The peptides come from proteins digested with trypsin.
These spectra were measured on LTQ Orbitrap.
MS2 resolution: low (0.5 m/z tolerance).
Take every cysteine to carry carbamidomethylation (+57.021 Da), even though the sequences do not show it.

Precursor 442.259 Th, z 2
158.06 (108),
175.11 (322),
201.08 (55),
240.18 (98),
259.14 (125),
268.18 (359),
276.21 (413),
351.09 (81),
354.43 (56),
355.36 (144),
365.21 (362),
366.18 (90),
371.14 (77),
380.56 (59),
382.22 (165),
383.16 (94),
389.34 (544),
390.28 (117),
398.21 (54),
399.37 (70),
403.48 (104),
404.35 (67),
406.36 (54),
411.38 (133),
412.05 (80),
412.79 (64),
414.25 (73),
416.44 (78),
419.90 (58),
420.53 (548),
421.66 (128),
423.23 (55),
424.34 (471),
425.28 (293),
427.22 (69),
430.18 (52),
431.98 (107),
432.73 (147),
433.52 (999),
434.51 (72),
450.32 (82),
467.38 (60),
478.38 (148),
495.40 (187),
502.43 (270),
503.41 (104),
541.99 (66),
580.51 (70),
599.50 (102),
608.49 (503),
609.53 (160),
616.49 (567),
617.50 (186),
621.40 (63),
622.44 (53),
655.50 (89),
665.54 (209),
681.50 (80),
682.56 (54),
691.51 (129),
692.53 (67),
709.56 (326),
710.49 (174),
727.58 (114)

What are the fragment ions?
433.52: p-H2O^2, 616.49: y5, 389.34: y3, 608.49: b5, 276.21: y2, 365.21: b3-NH3, 268.18: b2, 709.56: b6, 175.11: y1, 502.43: y4, 495.40: b4, 617.50: y5 isotope, 710.49: b6 isotope, 382.22: b3, 609.53: b5 isotope, 478.38: b4-NH3, 691.51: b6-H2O, 390.28: y3 isotope, 503.41: y4 isotope, 240.18: a2, 366.18: b3-NH3 isotope, 681.50: a6, 467.38: a4

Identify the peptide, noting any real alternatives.
1. [Gln->pyro-Glu]-QRNLLTR: near certain

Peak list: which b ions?
b2, b3, b4, b5 and b6.

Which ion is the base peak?
m/z 433.52 is assigned as p-H2O^2, that is, the whole peptide after loss of water.

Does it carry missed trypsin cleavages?
Uncut after R2; total 1.

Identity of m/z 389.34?
The peak at m/z 389.34 is the ion y3, which here means the last 3 residues (LTR), charge 1+.